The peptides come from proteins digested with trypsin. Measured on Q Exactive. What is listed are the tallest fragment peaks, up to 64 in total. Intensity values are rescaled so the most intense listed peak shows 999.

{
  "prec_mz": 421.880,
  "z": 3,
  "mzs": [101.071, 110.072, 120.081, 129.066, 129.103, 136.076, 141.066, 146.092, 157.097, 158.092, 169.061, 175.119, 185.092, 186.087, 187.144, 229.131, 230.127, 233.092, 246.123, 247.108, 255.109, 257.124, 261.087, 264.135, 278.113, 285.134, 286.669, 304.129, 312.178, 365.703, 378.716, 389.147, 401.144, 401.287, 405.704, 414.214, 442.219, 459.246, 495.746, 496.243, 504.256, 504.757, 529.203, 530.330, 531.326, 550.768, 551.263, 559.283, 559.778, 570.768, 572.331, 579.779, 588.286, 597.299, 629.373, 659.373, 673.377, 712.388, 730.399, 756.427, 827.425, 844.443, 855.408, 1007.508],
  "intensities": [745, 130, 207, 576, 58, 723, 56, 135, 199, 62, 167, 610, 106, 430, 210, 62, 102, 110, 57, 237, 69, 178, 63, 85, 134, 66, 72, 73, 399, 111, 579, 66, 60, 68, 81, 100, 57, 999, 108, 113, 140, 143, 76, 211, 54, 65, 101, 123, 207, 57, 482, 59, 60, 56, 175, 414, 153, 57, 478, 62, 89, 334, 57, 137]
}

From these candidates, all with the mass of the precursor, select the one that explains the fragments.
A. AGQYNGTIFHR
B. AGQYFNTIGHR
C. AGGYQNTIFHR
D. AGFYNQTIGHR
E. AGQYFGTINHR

A, AGQYNGTIFHR. Match counts for b and y ions: 14 for A, 7 for B, 9 for C, 3 for D and 7 for E.

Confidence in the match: 99%
Assigned peaks:
101.07 → a(2)+
110.07 → imm. H
120.08 → imm. F
129.07 → b(2)+
136.08 → imm. Y
158.09 → y(1)-NH3+
175.12 → y(1)+
186.09 → internal GQ
229.13 → a(3)+
230.13 → y(3)++
257.12 → b(3)+
278.11 → internal YN
285.13 → internal FH
286.67 → y(4)++
312.18 → y(2)+
365.70 → y(6)++
414.21 → y(7)-NH3++
442.22 → y(3)-NH3+
459.25 → y(3)+
495.75 → y(8)-NH3++
496.24 → y(8)-NH3++ isotope
504.26 → y(8)++
504.76 → y(8)++ isotope
559.28 → y(9)-H2O++
559.78 → y(9)-NH3++
572.33 → y(4)+
588.29 → y(10)-NH3++
673.38 → y(5)+
712.39 → y(6)-H2O+
730.40 → y(6)+
844.44 → y(7)+
1007.51 → y(8)+